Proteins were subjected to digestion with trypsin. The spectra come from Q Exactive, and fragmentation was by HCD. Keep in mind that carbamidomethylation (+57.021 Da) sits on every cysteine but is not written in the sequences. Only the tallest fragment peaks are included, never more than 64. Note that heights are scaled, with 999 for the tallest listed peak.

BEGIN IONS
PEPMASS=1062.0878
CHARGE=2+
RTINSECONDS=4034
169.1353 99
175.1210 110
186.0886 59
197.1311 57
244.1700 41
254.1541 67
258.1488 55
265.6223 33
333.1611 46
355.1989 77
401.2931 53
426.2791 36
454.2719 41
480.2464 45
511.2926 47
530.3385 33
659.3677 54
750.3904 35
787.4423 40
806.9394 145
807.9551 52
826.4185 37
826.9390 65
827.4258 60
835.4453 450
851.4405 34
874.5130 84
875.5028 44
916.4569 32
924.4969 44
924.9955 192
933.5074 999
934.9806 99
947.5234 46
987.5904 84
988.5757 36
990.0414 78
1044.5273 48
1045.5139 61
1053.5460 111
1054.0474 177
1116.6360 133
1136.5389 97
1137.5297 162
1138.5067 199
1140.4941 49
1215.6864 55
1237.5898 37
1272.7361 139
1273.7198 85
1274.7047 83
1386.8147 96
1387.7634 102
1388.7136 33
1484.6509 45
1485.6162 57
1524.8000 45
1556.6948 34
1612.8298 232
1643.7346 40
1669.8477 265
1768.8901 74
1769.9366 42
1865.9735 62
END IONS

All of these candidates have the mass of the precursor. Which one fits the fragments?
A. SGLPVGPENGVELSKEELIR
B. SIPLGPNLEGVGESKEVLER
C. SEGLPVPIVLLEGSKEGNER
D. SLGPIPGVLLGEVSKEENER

A; SGLPVGPENGVELSKEELIR. b and y ions matched: 22 for A, 1 for B, 1 for C and 5 for D.

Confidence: confident, 99%
Assigned peaks:
- 169.1353: int(PV-CO)
- 175.1210: y1
- 197.1311: int(PV)
- 254.1541: int(PVG)
- 258.1488: b3
- 355.1989: b4
- 401.2931: y3
- 454.2719: b5
- 480.2464: int(PVGPE)
- 511.2926: b6
- 530.3385: y4
- 659.3677: y5
- 806.9394: y14++
- 826.9390: y15-NH3++
- 835.4453: y15++
- 851.4405: b9
- 874.5130: y7
- 924.4969: y17-H2O++
- 924.9955: y17-NH3++
- 933.5074: y17++
- 987.5904: y8
- 990.0414: y18++
- 1053.5460: precursor-NH3++
- 1054.0474: precursor-NH3++ isotope
- 1116.6360: y9
- 1136.5389: b12
- 1215.6864: y10
- 1272.7361: y11
- 1612.8298: y14
- 1669.8477: y15
- 1865.9735: y17